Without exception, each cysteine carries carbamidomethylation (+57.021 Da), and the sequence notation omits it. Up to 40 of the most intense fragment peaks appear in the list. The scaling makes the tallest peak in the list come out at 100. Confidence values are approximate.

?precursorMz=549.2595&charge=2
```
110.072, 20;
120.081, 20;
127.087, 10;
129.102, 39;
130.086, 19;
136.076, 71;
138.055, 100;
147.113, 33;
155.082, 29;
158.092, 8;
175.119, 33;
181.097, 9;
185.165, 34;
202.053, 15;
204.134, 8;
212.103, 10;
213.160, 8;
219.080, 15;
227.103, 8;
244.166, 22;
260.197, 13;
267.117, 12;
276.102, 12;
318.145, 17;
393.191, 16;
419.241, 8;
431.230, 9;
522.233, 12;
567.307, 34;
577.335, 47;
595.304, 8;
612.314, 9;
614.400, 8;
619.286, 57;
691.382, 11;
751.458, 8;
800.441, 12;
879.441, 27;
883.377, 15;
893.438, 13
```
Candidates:
#1 AM(+15.99)GMNPGYLK | almost certain, 99%
Modified residues: oxidation on M2
Chemical formula: C47H76N12O14S2
Precursor error: -0.1 ppm
Explained intensity: 41%
Precursor neutral mass: 1096.504 Da
Stretches of unproven order: A1-M2, P6-Y8
Annotated peaks:
129.102,y1-18
130.086,y1-17
136.076,imm(Y)
147.113,y1
155.082,b2-64
212.103,b3-64
219.080,b2
260.197,y2
276.102,b3
318.145,int. PGY
431.230,int. PGYL
577.335,y5
691.382,y6
879.441,y8

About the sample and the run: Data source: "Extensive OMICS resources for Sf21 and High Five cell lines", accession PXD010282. Species listed for the study: Spodoptera frugiperda and Trichoplusia ni. Conditions of this sample: strain: Sf21; material: cells; extract: tryptic peptides, high pH reversed-phase prefractionated; method: MaxQuant Andromeda peak list, HCD FTMS. The proteins underwent trypsin digestion. Fragment m/z values are singly charged equivalents where a charge could be assigned, and as recorded otherwise.